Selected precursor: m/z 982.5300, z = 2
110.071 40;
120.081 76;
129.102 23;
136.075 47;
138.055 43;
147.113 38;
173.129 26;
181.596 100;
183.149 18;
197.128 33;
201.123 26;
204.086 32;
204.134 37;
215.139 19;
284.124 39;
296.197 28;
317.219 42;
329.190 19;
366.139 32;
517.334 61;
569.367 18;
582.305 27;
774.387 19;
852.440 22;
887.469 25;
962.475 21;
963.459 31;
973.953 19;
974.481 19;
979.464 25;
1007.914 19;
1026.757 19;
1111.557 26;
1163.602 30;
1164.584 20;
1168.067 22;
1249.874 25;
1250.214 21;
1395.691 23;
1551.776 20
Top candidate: ITVVGVGQVGMAC[+47.9847]AISILGK
Confidence: 40%
Annotated peaks:
110.071 40 [n/a];
120.081 76 [n/a];
129.102 23 [y1-H2O];
136.075 47 [n/a];
138.055 43 [n/a];
147.113 38 [y1];
173.129 26 [n/a];
181.596 100 [n/a];
183.149 18 [n/a];
197.128 33 [b2-H2O];
201.123 26 [n/a];
204.086 32 [n/a];
204.134 37 [y2];
215.139 19 [b2];
284.124 39 [n/a];
296.197 28 [b3-H2O];
317.219 42 [y3];
329.190 19 [n/a];
366.139 32 [n/a];
517.334 61 [y5];
569.367 18 [b6];
582.305 27 [n/a];
774.387 19 [n/a];
852.440 22 [y8];
887.469 25 [n/a];
962.475 21 [n/a];
963.459 31 [n/a];
973.953 19 [n/a];
974.481 19 [n/a];
979.464 25 [n/a];
1007.914 19 [n/a];
1026.757 19 [n/a];
1111.557 26 [y11];
1163.602 30 [n/a];
1164.584 20 [n/a];
1168.067 22 [n/a];
1249.874 25 [n/a];
1250.214 21 [n/a];
1395.691 23 [y14];
1551.776 20 [y16]

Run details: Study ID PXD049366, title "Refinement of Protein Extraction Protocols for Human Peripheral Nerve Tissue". The sample is from Homo sapiens. Proteolysis was carried out with trypsin. Acquired on Orbitrap Eclipse with HCD.